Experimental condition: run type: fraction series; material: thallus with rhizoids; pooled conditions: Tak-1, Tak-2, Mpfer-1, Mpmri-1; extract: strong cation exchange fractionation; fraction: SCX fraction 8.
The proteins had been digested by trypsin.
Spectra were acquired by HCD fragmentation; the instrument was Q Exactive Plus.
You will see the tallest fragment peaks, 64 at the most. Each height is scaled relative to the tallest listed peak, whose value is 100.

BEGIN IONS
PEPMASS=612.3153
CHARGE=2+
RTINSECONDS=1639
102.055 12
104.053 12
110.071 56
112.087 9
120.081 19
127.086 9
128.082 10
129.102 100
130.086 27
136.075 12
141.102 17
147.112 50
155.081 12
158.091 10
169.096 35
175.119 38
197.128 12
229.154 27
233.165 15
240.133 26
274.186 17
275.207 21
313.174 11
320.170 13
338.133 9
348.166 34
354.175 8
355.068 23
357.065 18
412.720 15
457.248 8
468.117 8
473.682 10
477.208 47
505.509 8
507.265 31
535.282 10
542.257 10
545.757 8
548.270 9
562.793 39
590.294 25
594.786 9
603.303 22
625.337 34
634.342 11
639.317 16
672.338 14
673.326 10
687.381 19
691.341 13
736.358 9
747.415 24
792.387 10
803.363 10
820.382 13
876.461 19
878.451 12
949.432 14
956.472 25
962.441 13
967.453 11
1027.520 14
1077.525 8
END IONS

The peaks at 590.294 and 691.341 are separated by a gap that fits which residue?
A difference of 101.047 is observed; it matches threonine (T), residue mass 101.048.

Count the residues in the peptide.
The peptide has 10 residues.

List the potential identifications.
(-17.03)-QVHELTEEKK [high]

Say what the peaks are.
102.055: imm(E)
110.071: imm(H)
129.102: y1-H2O
130.086: y1-NH3
147.112: y1
275.207: y2
320.170: a3
348.166: b3
477.208: b4
507.265: y8 2+
590.294: b5
603.303: parent-H2O 2+
634.342: y5
673.326: b6-H2O
691.341: b6
747.415: y6
792.387: a7
803.363: b7-NH3
820.382: b7
876.461: y7
949.432: b8
1077.525: b9

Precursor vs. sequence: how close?
The calculated m/z equals 612.3170; accordingly, the error equals -2.7 ppm.